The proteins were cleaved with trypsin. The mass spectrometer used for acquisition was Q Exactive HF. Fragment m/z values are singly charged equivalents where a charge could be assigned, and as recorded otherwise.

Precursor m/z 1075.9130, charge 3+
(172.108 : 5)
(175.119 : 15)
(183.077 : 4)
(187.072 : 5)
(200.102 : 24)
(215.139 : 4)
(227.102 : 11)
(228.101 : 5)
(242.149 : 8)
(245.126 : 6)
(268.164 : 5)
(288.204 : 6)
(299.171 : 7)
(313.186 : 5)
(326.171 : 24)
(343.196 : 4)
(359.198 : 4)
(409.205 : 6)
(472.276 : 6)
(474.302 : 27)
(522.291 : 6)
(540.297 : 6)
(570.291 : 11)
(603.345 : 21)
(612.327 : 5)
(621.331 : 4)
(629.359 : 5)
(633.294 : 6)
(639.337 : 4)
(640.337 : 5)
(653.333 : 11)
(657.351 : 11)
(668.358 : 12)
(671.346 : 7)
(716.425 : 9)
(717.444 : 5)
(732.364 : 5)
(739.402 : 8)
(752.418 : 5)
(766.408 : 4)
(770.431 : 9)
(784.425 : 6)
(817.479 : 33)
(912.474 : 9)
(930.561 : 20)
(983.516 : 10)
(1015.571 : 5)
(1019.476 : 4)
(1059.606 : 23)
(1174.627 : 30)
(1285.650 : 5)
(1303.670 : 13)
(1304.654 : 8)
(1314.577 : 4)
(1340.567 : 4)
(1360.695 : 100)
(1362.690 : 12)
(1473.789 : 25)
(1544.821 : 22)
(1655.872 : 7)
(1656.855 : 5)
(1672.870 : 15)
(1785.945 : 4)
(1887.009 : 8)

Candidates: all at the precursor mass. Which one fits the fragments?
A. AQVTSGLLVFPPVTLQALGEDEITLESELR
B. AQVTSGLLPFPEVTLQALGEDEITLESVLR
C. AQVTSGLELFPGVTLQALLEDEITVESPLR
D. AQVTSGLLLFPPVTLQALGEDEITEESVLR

B

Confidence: very strong, 99%
Interpreted peaks: a2 (172.108); y1 (175.119); b2-NH3 (183.077); int. GE (187.072); b2 (200.102); int. TL (215.139); int. PE (227.102); int. LQ (242.149); int. PF (245.126); y2 (288.204); b3 (299.171); int. LQA (313.186); int. PEV (326.171); int. TLQ (343.196); y4 (474.302); int. PFPEV (570.291); y5 (603.345); a7 (629.359); b7-H2O (639.337); b7-NH3 (640.337); b7 (657.351); int. PEVTLQ (668.358); y6 (716.425); b8-H2O (752.418); b8 (770.431); y7 (817.479); y8 (930.561); y9 (1059.606); y10 (1174.627); y11-H2O (1285.650); y11 (1303.670); y12 (1360.695); y13 (1473.789); y14 (1544.821); y15 (1672.870); y16 (1785.945); y17 (1887.009)